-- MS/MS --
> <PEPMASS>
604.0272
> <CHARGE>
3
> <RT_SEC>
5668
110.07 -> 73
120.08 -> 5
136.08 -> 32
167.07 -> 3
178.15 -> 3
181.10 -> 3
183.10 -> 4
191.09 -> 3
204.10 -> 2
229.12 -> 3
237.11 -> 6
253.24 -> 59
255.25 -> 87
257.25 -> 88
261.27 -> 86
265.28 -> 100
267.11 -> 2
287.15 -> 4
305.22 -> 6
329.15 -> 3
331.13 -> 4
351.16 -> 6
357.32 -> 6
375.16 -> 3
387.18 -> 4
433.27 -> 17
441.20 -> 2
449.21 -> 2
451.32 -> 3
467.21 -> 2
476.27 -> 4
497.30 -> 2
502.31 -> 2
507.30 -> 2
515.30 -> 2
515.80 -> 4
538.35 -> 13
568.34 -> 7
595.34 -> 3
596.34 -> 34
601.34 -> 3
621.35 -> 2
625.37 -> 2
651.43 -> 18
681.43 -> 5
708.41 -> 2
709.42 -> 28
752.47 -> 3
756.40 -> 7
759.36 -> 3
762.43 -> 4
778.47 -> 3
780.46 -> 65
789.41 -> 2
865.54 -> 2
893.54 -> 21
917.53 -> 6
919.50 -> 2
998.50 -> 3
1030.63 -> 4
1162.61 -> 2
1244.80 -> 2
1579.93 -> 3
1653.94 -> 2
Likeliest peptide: [TMTpro]-QYLAIHEISK[TMTpro]
ID confidence: very strong
Elemental formula: C71[13C]14H138N16[15N]4O22 | Mass error: -2.6 ppm | Measured neutral mass: 1809.060 Da
Assigned peaks: imm. H (110.07), b4 (780.46), b2 (596.34), imm. Y (136.08), b3 (709.42), b5 (893.54), y3 (651.43), b1 (433.27), y2 (538.35), a2 (568.34), y5 (917.53), a3 (681.43), b6 2+ (515.80), y6 (1030.63), y1 (451.32), a5 (865.54)

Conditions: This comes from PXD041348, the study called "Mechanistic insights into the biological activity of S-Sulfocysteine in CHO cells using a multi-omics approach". Species sampled: Cricetulus griseus. The sample: run type: fraction series; strain: CHO-K1 GS; material: cells; extract: tryptic peptides, high pH reversed-phase fraction; fraction: fraction 3. Peptides were produced with trypsin as the protease. Spectrometer: timsTOF Pro.